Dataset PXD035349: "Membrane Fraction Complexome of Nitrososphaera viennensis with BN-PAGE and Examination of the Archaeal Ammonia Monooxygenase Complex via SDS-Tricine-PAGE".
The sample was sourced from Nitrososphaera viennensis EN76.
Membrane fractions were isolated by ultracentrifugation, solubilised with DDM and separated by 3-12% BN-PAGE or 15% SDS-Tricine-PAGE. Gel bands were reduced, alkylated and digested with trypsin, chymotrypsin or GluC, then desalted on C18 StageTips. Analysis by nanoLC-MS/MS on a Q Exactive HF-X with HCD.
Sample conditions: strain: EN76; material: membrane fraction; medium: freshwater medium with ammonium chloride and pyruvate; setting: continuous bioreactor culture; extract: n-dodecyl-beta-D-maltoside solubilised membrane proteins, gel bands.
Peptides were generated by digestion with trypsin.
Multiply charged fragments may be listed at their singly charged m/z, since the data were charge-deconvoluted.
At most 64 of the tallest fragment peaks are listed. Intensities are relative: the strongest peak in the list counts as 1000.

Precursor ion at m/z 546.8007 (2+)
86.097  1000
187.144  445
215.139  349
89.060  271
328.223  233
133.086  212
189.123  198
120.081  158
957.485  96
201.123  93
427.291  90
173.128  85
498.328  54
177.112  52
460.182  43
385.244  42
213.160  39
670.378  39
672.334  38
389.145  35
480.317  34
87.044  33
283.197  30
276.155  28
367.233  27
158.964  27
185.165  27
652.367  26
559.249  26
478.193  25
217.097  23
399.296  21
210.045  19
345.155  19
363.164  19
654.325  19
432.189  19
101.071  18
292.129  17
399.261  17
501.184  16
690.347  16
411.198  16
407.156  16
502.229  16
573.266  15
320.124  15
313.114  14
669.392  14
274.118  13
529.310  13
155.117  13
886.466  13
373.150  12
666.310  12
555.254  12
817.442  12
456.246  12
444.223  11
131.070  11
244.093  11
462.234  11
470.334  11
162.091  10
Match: TIIVAN(deam)GFSLG, probability 0.98
Explained intensity: 70%; Backbone bonds with an ion: 7 of 10; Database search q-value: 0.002
Assignments: 86.097: Imm-L/I; 187.144: a(2); 215.139: b(2); 328.223: b(3); 189.123: y(2); 120.081: Imm-F; 201.123: SL internal; 427.291: b(4); 173.128: SL-CO internal; 498.328: b(5); 213.160: IV internal; 670.378: b(7); 480.317: b(5)-H2O; 276.155: y(3); 185.165: IV-CO internal; 652.367: b(7)-H2O; 399.296: a(4); 292.129: GFS internal; 407.156: N(deam)GFS internal; 320.124: N(deam)GF internal; 274.118: GFS-H2O internal; 886.466: b(9)-H2O; 666.310: y(7); 817.442: b(8); 244.093: AN(deam)G internal; 462.234: y(5)-H2O; 470.334: a(5)